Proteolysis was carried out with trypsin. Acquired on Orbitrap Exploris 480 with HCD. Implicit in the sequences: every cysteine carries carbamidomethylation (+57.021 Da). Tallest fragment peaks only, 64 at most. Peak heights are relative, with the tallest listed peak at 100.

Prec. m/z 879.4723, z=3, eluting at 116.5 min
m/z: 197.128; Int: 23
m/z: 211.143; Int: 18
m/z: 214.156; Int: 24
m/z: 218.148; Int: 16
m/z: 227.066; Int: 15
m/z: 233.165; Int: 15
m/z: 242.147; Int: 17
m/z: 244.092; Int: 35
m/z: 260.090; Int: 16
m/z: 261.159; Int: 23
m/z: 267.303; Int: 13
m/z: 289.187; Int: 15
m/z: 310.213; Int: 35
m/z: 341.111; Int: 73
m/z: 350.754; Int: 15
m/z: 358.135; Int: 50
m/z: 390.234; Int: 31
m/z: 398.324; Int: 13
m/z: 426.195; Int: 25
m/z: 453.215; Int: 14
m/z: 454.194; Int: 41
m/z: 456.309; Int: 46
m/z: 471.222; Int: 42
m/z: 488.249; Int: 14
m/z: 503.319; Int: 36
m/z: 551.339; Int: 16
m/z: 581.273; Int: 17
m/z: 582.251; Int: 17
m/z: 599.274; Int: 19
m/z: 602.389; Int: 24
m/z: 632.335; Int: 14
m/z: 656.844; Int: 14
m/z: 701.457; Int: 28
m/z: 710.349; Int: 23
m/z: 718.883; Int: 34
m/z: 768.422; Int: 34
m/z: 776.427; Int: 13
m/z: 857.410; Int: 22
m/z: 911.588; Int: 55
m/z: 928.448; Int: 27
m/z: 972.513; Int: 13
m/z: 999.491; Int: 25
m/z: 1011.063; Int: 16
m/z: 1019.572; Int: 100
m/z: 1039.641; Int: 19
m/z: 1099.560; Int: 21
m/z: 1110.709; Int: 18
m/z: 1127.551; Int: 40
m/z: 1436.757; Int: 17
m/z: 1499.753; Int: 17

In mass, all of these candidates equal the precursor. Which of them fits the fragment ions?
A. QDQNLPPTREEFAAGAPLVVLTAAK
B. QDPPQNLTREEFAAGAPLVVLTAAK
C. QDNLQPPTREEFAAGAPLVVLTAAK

Candidate C.

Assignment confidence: 0.99
Matched peaks:
y2: 218.15
y3: 289.19
y4: 390.23
y5: 503.32
y6: 602.39
y7: 701.46
y9: 911.59
y9 2+: 456.31
y11: 1039.64
y12: 1110.71
y20 2+: 1019.57
b2: 244.09
b3: 358.14
b4: 471.22
b5: 599.27
y20-NH3 2+: 1011.06
b2-NH3: 227.07
b3-NH3: 341.11
b4-H2O: 453.22
b4-NH3: 454.19
b5-H2O: 581.27
b5-NH3: 582.25
PL internal: 211.14
PLV internal: 310.21
PPTREE internal: 710.35